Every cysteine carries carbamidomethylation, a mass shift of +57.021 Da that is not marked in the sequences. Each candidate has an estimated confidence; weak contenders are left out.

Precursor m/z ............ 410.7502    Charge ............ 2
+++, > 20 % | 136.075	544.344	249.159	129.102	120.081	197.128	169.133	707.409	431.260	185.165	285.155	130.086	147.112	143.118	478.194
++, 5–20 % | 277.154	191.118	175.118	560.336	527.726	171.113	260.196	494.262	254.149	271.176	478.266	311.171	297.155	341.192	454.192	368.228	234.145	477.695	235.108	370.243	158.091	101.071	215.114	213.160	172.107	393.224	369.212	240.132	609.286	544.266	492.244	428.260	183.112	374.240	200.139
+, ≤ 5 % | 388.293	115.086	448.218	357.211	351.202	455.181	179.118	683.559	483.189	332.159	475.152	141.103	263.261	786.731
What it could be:
- LYLGNLK: 99%
Modifications: none
Chemical formula: C39H65N9O10
Mass error: +0.5 ppm
Intensity explained: 48%
Bonds covered: 6 of 6
Observed mass: 819.486 Da
Matched peaks: immonium Y 136.08; y5 544.34; a2 249.16; y1-H2O 129.10; y6 707.41; y4 431.26; internal LGN 285.16; y1-NH3 130.09; y1 147.11; b2 277.15; y2 260.20; y3 374.24; internal YLGN 448.22; y3-NH3 357.21

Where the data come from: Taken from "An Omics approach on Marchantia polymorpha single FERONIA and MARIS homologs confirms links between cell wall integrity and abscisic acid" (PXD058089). Species sampled: Marchantia polymorpha. Digestion enzyme: trypsin. The fragmentation method was HCD, and the measurements were made on Q Exactive Plus.